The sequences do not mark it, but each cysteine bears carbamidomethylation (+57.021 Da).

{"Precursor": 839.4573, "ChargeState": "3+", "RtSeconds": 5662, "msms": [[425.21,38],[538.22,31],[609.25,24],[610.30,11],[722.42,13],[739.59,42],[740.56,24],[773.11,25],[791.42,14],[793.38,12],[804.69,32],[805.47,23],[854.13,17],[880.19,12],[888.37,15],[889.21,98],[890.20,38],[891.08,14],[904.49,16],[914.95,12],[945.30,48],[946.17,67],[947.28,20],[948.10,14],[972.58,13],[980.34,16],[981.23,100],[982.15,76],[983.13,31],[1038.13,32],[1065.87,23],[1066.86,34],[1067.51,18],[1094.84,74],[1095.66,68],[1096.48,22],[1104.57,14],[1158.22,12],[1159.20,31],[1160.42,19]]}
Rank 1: EAGAGGLAIAVEGPSK(+4)AEISFEDR(+6)K(+4)
Match probability: 0.99
Mods: a SILAC label on K16, a heavy SILAC label on R24 and a SILAC label on K25 | Mass error: +1.4 ppm | Cleavages seen: 9 of 24 | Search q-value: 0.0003 | Measured neutral mass: 2515.350 Da | Residues the ladder does not order: E1-A2, G3-A4, G5-L7, A10-E12, G13-K16, A17-E18, S20-K25
Labelled peaks: 791.42 [y6] | 904.49 [y7] | 1104.57 [y9] | 739.59 [y13 2+] | 889.21 [y16 2+] | 945.30 [y17 2+] | 981.23 [y18 2+] | 1094.84 [y21 2+] | 773.11 [y23 3+] | 880.19 [y16-H2O 2+] | 425.21 [b6-H2O] | 538.22 [b7-H2O] | 609.25 [b8-H2O] | 722.42 [b9-H2O] | 793.38 [b10-H2O] | 610.30 [b8-H2O M+1]

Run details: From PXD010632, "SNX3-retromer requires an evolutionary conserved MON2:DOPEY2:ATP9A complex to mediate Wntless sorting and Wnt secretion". The biological material was derived from Homo sapiens. Conditions of this sample: strain: RPE-1; material: cell lysate; extract: GFP nanotrap immunoprecipitation; silac channels: GFP (light), GFP-SNX3 (medium), GFP-SNX12 (heavy). Protease: trypsin. The mass spectrometer used was LTQ Orbitrap Velos, with CID as the fragmentation method. Fragments were measured at unit resolution, so match them within 0.5 m/z.